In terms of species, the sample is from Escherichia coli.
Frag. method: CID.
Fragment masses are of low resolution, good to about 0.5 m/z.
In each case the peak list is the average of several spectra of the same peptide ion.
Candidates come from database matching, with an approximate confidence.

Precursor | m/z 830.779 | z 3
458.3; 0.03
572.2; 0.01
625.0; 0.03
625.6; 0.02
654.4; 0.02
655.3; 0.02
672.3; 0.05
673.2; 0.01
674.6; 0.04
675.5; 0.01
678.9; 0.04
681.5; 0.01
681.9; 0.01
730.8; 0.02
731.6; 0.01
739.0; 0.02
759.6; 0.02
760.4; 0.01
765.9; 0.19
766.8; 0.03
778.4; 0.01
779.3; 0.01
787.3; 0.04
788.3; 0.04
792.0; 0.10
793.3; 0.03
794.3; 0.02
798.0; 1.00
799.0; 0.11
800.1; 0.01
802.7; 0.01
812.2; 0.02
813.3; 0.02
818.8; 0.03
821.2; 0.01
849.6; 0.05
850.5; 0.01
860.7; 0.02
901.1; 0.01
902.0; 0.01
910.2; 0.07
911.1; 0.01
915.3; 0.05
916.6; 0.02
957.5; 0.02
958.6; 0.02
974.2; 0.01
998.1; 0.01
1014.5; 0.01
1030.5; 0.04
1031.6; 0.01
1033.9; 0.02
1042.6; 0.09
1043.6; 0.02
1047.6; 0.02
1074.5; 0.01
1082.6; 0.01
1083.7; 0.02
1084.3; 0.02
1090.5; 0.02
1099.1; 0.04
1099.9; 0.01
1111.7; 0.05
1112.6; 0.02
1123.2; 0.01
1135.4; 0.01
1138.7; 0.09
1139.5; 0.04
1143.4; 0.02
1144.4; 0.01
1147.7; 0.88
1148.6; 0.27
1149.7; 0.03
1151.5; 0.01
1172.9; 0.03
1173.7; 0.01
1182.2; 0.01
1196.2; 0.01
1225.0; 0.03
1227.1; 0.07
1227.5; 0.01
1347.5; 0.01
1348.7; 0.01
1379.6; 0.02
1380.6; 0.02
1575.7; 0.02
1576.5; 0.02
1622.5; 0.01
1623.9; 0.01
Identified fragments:
mz,ion
672.3,y5
787.3,y6
915.3,y7
458.3,y7++
1030.5,y8
1143.4,y9
849.6,y14++
1042.6,y18++
1099.1,y19++
1147.7,y20++
765.9,y20+++
798.0,y21+++
793.3,b8
625.0,b12++
674.6,b13++
910.2,b17++
1172.9,b21++
1138.7,y20-H2O++
792.0,y21-H2O+++
673.2,y5 isotope
794.3,b8 isotope
1031.6,y8 isotope
1144.4,y9 isotope
Candidates, best first:
- VPPIGITDRGELVLDKDQFSYK (99%)
Mods: none | Chemical formula: C113H180N28O35 | Monoisotopic mass: 2489.3166 Da | Bond coverage: 12 of 21 | Organism: Escherichia coli